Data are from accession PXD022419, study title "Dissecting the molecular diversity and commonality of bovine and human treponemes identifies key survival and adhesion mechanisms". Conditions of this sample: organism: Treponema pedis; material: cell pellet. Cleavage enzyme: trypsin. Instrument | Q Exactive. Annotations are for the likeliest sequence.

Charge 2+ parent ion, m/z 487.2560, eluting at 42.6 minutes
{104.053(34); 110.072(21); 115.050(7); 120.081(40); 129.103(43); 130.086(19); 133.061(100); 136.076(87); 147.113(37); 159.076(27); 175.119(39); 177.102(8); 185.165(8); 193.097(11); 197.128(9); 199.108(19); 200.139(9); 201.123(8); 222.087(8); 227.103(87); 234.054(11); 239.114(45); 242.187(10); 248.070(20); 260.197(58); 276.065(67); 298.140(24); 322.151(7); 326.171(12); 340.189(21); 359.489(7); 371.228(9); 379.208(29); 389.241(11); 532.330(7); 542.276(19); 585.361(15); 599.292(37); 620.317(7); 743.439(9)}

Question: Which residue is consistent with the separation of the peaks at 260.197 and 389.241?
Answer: Taking the difference yields 129.044, in agreement with glutamate (E), residue mass 129.043.

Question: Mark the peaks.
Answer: y1 = 147.11; y2 = 260.20; y3 = 389.24; y5 = 585.36; b2 = 276.07; y1-18 = 129.10; y1-17 = 130.09; y2-18 = 242.19; y3-18 = 371.23; a2 = 248.07; int(VPE) = 326.17; int(PEI) = 340.19

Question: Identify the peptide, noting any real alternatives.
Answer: DC[Carbamidomethyl]LVPEIK
Est. probability: 0.98